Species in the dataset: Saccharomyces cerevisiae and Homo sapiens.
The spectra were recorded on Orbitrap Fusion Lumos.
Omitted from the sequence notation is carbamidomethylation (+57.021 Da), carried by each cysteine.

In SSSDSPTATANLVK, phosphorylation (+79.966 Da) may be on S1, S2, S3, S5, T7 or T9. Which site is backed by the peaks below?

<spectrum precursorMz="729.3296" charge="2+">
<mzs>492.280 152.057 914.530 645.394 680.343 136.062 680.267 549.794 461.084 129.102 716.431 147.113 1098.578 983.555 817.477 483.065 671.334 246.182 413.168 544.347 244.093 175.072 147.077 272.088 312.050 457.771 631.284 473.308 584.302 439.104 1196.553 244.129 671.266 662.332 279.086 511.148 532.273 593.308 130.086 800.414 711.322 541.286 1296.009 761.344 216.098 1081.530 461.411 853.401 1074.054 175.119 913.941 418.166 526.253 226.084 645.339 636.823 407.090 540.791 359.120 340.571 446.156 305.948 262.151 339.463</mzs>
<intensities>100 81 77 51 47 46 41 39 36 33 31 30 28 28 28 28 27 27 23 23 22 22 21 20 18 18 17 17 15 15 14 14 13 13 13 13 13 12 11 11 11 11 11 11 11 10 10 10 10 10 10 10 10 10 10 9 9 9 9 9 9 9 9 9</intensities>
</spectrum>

S5 is the site: SSSDS(+79.97)PTATANLVK. Ion evidence (y10 at 1081.530 and y11 at 1196.553) fits S5, not S3. A modification at S5 accounts for y9^2+ at 457.771, y8 at 817.477 and y9 at 914.530, whereas one at T7 does not. It is S5, and not S2, that fits b2 at 175.072, y10 at 1081.530 and y11 at 1196.553.

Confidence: firm, 99%
Marked peaks: {"y1-H2O": 129.102, "y1-NH3": 130.086, "a2": 147.077, "y1": 147.113, "b2": 175.072, "b3-H2O": 244.093, "int(ATA)": 244.129, "y2": 246.182, "b4-H2O": 359.120, "b5-H3PO4": 446.156, "y9^2+": 457.771, "y4": 473.308, "y10-H3PO4^2+": 492.280, "y5": 544.347, "y11-H3PO4^2+": 549.794, "y12-H3PO4^2+": 593.308, "y13-H3PO4^2+": 636.823, "y6": 645.394, "prec-H3PO4^2+": 680.343, "y7": 716.431, "y8": 817.477, "y9": 914.530, "y10-H3PO4": 983.555, "y10": 1081.530, "y11-H3PO4": 1098.578, "y11": 1196.553}